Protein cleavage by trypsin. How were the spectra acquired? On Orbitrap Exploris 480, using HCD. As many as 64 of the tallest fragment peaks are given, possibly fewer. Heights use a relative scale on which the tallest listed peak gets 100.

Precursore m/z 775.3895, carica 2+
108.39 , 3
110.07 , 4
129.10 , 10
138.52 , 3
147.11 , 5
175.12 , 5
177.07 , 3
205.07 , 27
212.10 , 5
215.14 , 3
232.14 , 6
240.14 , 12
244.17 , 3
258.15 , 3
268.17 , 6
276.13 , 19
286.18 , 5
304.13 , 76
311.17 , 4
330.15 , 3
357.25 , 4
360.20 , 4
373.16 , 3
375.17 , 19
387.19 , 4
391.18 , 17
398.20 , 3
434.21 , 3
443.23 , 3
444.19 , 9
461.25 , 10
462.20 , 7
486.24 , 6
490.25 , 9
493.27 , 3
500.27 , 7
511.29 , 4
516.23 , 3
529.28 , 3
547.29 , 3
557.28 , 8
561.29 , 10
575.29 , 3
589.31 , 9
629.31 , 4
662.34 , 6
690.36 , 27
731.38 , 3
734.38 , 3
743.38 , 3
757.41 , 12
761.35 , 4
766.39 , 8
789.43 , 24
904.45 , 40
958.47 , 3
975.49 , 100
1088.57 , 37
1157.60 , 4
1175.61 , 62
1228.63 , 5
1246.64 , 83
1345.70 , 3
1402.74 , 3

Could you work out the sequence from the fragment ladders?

The precursor is at m/z 775.3895, its charge is 2+, and its neutral mass is 1548.764 Da.

Starting from water plus a proton (19.018), the y series reads from the C-terminus:
y1 175.12: +156.10 = R
y2 232.14: +57.02 = G
y3 360.20: +128.06 = Q
y4 461.25: +101.05 = T
y5 589.31: +128.06 = Q
y6 690.36: +101.05 = T
y7 789.43: +99.07 = V
y8 904.45: +115.02 = D
y9 975.49: +71.04 = A
y10 1088.57: +113.08 = L/I
y11 1175.61: +87.04 = S
y12 1246.64: +71.03 = A
y13 1345.70: +99.06 = V
y14 1402.74: +57.04 = G
Between the last y ion and the whole peptide (MH+): 147.03 = M(+15.99)

Here is the b series, read from the N-terminus and starting from a proton (1.007):
b2 205.07: +204.06 = a gap consistent with C + T, or G + M(+15.99)
b3 304.13: +99.06 = V
b4 375.17: +71.04 = A
b5 462.20: +87.03 = S
b6 575.29: +113.09 = L/I
b(n) 761.35: +186.06 = a gap consistent with W, or A + D, or E + G

Calculated mass 1548.757 Da; matched peptide M[Oxidation]GVASIADVTQTQGR. Telling L from I takes more than these masses.

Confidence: 99%
Marked peaks: 175.12 = y1; 177.07 = a2; 205.07 = b2; 232.14 = y2; 240.14 = b3-CH4SO; 258.15 = int(VAS); 304.13 = b3; 311.17 = b4-CH4SO; 360.20 = y3; 375.17 = b4; 398.20 = b5-CH4SO; 434.21 = a5; 443.23 = y4-H2O; 444.19 = b5-H2O; 461.25 = y4; 462.20 = b5; 511.29 = b6-CH4SO; 557.28 = b6-H2O; 575.29 = b6; 589.31 = y5; 690.36 = y6; 761.35 = b8; 766.39 = parent-H2O++; 789.43 = y7; 904.45 = y8; 958.47 = y9-NH3; 975.49 = y9; 1088.57 = y10; 1157.60 = y11-H2O; 1175.61 = y11; 1228.63 = y12-H2O; 1246.64 = y12; 1345.70 = y13; 1402.74 = y14